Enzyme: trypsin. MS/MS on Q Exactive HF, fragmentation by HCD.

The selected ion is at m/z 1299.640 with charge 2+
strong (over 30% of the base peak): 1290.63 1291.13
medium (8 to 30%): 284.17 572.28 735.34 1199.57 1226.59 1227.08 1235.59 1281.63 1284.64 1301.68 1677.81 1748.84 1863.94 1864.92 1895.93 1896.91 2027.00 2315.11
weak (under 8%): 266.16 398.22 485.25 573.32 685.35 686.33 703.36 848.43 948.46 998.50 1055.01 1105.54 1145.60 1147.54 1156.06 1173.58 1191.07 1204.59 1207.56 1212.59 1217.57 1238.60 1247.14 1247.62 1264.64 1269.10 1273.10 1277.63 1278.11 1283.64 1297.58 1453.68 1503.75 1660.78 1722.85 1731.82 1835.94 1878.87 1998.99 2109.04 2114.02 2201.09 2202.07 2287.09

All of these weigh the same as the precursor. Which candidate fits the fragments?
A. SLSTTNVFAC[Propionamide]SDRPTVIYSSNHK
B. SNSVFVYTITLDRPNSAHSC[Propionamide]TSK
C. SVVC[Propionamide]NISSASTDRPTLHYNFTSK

SLSTTNVFAC[Propionamide]SDRPTVIYSSNHK (A).

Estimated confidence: 90%
Identified fragments: {"284.17": "y2", "398.22": "y3", "485.25": "y4", "572.28": "y5", "735.34": "y6", "848.43": "y7", "1145.60": "y10", "1301.68": "y11", "1503.75": "y13", "1677.81": "y14", "1748.84": "y15", "1895.93": "y16", "948.46": "y16^2", "2109.04": "y18", "1055.01": "y18^2", "1105.54": "y19^2", "1156.06": "y20^2", "1199.57": "y21^2", "703.36": "b7", "1297.58": "b12", "1453.68": "b13", "1863.94": "b17", "2027.00": "b18", "2114.02": "b19", "2201.09": "b20", "2315.11": "b21", "1226.59": "b22^2", "266.16": "y2-H2O", "1660.78": "y14-NH3", "1731.82": "y15-NH3", "1878.87": "y16-NH3", "1147.54": "y20-NH3^2", "1191.07": "y21-NH3^2", "1247.62": "y22-NH3^2", "685.35": "b7-H2O", "686.33": "b7-NH3", "1217.57": "b22-H2O^2", "1835.94": "a17", "1998.99": "a18", "1290.63": "prec-H2O^2", "1291.13": "prec-NH3^2"}